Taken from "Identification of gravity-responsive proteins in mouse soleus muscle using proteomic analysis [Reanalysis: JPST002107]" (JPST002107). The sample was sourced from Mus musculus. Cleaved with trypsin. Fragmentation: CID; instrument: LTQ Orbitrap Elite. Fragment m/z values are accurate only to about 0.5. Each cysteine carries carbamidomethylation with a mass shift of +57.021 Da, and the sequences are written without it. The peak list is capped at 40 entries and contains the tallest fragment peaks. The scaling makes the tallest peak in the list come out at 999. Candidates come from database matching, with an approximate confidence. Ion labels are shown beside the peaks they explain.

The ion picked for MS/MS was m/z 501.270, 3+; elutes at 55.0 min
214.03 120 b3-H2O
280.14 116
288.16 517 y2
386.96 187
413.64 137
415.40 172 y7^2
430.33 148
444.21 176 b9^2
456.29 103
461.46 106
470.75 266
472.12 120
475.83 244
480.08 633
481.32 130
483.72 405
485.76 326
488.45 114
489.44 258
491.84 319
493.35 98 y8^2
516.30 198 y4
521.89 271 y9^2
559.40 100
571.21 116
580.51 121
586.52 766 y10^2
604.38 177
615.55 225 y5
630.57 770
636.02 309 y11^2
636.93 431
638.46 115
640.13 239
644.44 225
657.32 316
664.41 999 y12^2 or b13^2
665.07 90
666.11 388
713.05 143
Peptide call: SSGVEGRDVVDLIR
Match confidence: 0.99
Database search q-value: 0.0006 | Taxon: Mus musculus | Measured neutral mass: 1500.788 Da